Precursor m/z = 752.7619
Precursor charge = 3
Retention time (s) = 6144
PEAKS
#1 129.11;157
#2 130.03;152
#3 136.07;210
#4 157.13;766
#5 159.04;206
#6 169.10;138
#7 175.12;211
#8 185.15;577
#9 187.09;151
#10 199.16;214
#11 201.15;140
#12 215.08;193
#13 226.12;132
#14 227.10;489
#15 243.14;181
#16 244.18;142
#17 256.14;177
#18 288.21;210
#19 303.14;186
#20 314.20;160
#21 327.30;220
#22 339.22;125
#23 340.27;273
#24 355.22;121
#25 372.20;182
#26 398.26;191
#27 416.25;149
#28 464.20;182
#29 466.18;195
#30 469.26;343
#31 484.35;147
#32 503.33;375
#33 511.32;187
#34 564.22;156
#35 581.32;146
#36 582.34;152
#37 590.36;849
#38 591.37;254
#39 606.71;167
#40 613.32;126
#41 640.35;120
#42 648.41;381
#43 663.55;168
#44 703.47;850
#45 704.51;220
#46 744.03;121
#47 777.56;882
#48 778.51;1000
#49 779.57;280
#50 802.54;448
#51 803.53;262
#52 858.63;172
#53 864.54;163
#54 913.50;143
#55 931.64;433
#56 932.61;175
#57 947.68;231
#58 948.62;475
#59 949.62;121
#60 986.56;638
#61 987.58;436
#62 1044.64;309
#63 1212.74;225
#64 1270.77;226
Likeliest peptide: ALAAALHPLQPEIEVISSLAGR
Match confidence: near certain, 99%
Modified residues: none | Molecular formula: C101H170N28O30 | Theoretical neutral mass: 2255.2638 Da | Precursor error: +0.0 ppm | Share of listed intensity explained: 57% | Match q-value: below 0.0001 | Species: Mycolicibacterium smegmatis | Observed mass: 2255.264 Da
Peak labels:
mz,ion
157.13,a2 or y1-18
175.12,y1
185.15,b2
256.14,b3
303.14,y3
327.30,b4
398.26,b5
416.25,y4
503.33,y5
511.32,b6
590.36,y6
591.37,y6 iso1
648.41,b7
663.55,b13^2
703.47,y7
704.51,y7 iso1
777.56,b15^2
802.54,y8
803.53,y8 iso1
858.63,b9
864.54,y16-18^2
931.64,y9
932.61,y9 iso1
986.56,b10
987.58,b10 iso1
1044.64,y10
1212.74,b12
1270.77,y12

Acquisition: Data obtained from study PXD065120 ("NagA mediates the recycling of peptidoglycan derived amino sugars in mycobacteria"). Sample from Mycolicibacterium smegmatis. The sample: material: whole cells; medium: Middlebrook 7H9; time: mid-exponential phase (OD600 0.8); genotype: nagA deletion mutant. Enzymatic digestion was performed using trypsin. MS used: Orbitrap Fusion. Low-resolution MS/MS; allow 0.5 m/z on fragment masses.